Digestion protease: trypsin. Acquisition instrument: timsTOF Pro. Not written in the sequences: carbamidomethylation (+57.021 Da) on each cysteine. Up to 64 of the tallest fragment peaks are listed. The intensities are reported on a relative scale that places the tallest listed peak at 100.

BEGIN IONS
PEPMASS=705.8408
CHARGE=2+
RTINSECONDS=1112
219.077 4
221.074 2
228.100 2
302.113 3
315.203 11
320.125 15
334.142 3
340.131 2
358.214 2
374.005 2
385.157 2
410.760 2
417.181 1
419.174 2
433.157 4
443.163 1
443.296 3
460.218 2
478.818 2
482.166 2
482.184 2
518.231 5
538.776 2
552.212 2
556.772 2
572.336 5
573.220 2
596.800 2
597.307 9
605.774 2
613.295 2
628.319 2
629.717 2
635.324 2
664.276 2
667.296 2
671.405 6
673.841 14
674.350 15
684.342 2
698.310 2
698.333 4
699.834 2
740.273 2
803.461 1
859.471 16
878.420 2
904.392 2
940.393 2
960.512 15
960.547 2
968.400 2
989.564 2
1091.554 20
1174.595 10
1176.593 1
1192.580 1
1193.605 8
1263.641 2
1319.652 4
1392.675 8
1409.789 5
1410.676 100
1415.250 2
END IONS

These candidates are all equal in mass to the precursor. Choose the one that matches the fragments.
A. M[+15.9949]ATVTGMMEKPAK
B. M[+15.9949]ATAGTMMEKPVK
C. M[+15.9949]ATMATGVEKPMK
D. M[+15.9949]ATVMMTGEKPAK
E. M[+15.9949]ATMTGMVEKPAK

Candidate E: M[+15.9949]ATMTGMVEKPAK.

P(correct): 99%
Explained peaks: 219.08 [b2] | 302.11 [b3-18] | 315.20 [y3] | 320.13 [b3] | 334.14 [int. TMT] | 417.18 [int. GMVE] | 433.16 [b4-18] | 443.30 [y4] | 552.21 [b5] | 572.34 [y5] | 596.80 [y11^2] | 671.41 [y6] | 673.84 [precursor-64^2] | 740.27 [b7] | 859.47 [y8] | 960.51 [y9] | 1091.55 [y10] | 1174.60 [y11-18] | 1263.64 [y12] | 1410.68 [precursor]